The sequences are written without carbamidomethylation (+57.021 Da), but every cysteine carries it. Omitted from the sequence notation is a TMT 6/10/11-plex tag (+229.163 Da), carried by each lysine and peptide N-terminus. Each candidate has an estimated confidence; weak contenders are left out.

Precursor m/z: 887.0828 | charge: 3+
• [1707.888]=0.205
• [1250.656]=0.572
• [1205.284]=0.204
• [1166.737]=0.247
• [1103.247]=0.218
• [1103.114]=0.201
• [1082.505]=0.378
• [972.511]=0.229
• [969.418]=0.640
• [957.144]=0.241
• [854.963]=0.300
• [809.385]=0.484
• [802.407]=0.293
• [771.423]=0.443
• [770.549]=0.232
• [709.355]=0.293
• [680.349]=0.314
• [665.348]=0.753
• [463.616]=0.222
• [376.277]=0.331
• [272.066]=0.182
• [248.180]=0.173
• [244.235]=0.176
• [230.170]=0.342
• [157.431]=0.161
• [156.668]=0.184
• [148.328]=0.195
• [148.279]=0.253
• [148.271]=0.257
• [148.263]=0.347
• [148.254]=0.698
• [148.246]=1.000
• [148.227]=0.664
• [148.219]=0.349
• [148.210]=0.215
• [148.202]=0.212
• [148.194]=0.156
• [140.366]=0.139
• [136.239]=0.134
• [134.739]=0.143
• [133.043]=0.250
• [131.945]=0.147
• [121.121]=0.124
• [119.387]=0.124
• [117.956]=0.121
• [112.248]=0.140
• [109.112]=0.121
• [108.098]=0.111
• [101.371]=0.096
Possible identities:
1) EASYECLCPGGFSGLHCEK 99%
Calculated mass: 2658.2282 Da; Explained intensity: 31%; Species: Felis catus; Order not fixed by the main ion series: E1-Y4, P9-S13, G14-L15, C17-E18
Ion assignments: 133.043 imm(C(cam)) | 230.170 intact tag | 376.277 y1 | 665.348 y3 | 680.349 b4 | 709.355 y11++ | 802.407 y4 | 809.385 b5 | 969.418 b6 | 972.511 y6 | 1082.505 b7

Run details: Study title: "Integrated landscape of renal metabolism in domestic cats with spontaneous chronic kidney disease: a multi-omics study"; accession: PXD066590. Species of origin: Felis catus. Sample details: material: kidney medulla. Peptides were produced with trypsin as the protease. The mass spectrometer was Orbitrap Fusion Lumos.